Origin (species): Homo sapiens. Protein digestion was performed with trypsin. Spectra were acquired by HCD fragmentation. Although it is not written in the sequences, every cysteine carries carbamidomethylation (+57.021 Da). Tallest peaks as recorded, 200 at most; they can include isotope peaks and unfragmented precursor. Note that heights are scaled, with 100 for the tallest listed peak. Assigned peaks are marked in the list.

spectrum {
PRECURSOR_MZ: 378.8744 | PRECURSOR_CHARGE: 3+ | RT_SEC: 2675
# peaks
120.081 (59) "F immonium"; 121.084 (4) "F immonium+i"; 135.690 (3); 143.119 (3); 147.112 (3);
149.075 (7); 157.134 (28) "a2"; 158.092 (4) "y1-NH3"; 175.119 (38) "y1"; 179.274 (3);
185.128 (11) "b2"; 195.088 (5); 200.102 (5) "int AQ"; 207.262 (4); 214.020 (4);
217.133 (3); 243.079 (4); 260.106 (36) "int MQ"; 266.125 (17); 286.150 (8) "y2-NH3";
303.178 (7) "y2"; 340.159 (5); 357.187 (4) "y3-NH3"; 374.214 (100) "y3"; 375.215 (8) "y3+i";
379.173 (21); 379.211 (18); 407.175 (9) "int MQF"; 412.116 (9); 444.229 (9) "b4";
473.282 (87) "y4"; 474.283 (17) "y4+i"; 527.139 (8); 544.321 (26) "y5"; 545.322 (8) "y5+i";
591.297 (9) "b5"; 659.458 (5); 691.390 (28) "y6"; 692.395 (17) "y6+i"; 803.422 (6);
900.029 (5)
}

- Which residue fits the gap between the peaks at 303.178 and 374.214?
  Subtraction gives 71.036, which matches the residue mass of alanine (A) (71.037).

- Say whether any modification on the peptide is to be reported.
  No, none to report.

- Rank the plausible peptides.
  ALMQFAVAQR
How sure: 99%

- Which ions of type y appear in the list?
  y1, y2, y3, y4, y5 and y6.

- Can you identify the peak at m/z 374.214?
  m/z 374.214 is identified as y3, representing the last 3 residues (AQR), charge 1+.

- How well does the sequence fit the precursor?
  The error is -0.2 ppm relative to the theoretical m/z of 378.8745.

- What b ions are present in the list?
  b2, b4 and b5.